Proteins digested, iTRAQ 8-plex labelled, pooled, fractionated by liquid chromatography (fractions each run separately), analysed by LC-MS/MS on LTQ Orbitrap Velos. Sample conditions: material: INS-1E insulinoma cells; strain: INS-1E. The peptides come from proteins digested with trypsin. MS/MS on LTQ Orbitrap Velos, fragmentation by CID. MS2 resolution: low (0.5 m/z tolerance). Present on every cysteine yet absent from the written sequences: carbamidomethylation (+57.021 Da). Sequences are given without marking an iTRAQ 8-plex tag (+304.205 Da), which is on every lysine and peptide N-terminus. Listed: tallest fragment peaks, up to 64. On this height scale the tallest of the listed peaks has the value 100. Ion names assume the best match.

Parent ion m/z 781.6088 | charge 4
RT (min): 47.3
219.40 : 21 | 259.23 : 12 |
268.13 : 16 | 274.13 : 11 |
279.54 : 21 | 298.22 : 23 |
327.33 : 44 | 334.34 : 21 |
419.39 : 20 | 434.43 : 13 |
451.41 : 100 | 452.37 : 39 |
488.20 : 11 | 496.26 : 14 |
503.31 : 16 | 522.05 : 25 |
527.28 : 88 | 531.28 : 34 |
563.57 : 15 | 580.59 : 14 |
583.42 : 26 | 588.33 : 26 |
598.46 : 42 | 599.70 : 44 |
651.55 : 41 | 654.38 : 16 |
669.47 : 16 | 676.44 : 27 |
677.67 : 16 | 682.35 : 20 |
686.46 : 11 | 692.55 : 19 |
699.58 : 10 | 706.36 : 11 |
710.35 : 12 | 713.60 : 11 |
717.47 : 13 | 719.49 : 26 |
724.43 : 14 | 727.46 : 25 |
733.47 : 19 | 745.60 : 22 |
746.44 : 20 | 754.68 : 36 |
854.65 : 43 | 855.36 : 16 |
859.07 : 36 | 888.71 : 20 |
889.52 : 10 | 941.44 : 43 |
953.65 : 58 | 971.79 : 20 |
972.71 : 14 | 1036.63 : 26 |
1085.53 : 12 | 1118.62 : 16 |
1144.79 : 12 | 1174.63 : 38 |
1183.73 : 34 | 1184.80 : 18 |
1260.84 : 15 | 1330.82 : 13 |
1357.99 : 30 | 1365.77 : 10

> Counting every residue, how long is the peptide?
The peptide is 18 residues long.

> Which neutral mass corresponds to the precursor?
First m/z − 1.00728, then × 4: 3122.406 Da.

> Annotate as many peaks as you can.
451.41: y(1) +K
598.46: y(2) +M(+15.99)
727.46: y(3) +E
724.43: y(12)+++
682.35: b(3) +FDD
1183.73: b(8)
888.71: b(10)++ +CK
1036.63: b(7)-H2O
654.38: a(3)
1184.80: b(8) isotope

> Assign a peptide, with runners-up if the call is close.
{"FDDGDVTECKM(+15.99)DDDEEM(+15.99)K": "very strong"}

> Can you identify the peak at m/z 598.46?
Peak at m/z 598.46, assigned y(2): the last 2 residues (MK), charge 1+.

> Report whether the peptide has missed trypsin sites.
1 left uncut: after K10.